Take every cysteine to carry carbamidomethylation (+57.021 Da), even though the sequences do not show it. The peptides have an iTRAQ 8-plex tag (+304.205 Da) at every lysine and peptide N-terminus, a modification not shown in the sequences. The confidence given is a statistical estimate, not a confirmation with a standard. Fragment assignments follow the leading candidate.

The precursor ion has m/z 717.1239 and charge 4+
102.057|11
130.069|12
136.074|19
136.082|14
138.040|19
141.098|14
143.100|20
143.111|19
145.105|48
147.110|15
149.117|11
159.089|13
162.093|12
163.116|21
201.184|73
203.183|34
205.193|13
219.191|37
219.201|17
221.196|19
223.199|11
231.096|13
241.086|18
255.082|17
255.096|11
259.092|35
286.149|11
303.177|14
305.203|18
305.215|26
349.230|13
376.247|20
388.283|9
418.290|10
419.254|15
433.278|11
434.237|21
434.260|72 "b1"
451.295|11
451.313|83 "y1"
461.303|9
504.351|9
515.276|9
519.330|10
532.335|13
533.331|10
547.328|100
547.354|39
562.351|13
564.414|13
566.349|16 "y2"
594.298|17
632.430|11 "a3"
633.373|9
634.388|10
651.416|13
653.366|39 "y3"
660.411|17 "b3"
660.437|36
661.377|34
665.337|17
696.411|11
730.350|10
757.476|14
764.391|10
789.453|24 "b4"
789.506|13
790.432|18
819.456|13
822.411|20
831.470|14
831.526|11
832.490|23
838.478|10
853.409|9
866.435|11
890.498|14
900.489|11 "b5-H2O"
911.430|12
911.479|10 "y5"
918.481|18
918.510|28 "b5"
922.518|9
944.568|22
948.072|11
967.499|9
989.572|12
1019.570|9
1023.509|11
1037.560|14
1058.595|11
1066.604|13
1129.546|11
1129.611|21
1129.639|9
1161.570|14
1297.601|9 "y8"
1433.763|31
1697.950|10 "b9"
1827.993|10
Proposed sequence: ELIEEFAKEEQEESDK (confidence 0.99)
PTMs: only the fixed ones | Elemental formula: C104[13C]21H201N28[15N]3O44 | Calculated mass: 2864.5059 Da | Precursor mass error: -13.7 ppm | Bond coverage: 10 of 15

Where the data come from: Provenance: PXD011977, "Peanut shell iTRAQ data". The sample comes from Arachis hypogaea. Sample details: run type: fraction series; material: shell; extract: high-pH reversed-phase peptide fraction; itraq channels: mixed treatment conditions. The proteins were cleaved with trypsin. MS/MS acquired on TripleTOF 5600.